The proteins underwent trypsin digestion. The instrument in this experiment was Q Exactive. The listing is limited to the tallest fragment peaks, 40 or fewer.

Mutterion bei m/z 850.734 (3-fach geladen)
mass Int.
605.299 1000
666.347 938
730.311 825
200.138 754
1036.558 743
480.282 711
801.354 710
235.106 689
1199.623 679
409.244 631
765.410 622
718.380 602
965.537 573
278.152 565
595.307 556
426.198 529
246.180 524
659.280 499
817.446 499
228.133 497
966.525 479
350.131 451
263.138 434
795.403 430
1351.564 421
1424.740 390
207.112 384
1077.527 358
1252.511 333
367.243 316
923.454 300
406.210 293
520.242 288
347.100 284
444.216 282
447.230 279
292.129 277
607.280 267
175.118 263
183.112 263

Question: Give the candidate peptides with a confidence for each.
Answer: AAAC(cam)DLGAAC(cam)SGFVYALSVADAYVK
Match confidence: high, 99%
Other candidates: none

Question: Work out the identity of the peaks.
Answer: 666.347 y(6)+, 730.311 b(8)+, 1036.558 y(10)+, 480.282 y(4)+, 801.354 b(9)+, 235.106 internal YA, 1199.623 y(11)+, 409.244 y(3)+, 765.410 y(7)+, 965.537 y(9)+, 595.307 y(5)+, 246.180 y(2)+, 659.280 b(7)+, 350.131 internal DAY, 263.138 internal VY, 795.403 y(15)++, 1351.564 b(14)+, 207.112 internal YA-CO, 1252.511 b(13)+, 347.100 internal AC(cam)D, 292.129 internal SGF

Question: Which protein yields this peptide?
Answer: Beta-ketoacyl-[acyl-carrier-protein] synthase III (fabH, A0A0K2G811), residues 103 to 127.

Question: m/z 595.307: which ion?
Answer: That's y(5)+ at m/z 595.307, in other words the last 5 residues (DAYVK), charge 1+.